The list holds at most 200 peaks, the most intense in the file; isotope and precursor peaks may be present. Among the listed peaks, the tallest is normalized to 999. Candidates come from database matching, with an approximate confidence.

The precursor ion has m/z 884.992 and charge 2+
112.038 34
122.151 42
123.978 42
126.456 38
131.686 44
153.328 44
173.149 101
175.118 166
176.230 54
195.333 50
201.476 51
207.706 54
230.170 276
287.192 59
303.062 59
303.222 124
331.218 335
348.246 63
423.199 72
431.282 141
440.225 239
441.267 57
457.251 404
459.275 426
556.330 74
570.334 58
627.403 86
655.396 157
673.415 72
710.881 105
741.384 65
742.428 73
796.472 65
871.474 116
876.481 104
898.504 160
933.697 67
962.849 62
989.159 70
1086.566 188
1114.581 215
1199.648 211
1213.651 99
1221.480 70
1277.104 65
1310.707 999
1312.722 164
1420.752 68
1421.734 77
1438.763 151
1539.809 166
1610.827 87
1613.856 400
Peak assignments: 175.118 is y1; 230.170 is tag ion; 303.222 is a1; 331.218 is b1; 431.282 is a2; 440.225 is y4-NH3; 441.267 is b2-H2O; 457.251 is y4; 459.275 is b2; 556.330 is b3; 570.334 is y5; 627.403 is a4; 655.396 is b4; 710.881 is y13-H2O++; 742.428 is b5; 871.474 is b6; 876.481 is prec-NH3++; 898.504 is y8; 1086.566 is b8; 1114.581 is y10; 1199.648 is b9; 1213.651 is y11; 1310.707 is y12; 1312.722 is b10; 1420.752 is y13-H2O; 1421.734 is y13-NH3; 1438.763 is y13
Likeliest peptide: [TMT6plex]-TQPVSESQLLPGQR (99%)
Theoretical neutral mass: 1767.9682 Da
Explained intensity: 73%
Bonds covered: 10 of 13
Precursor neutral mass: 1767.969 Da

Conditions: The specimen is from Canis lupus familiaris. Conditions of this sample: strain: MDCK-II. Protease used: trypsin. Data were collected on Orbitrap Fusion Lumos.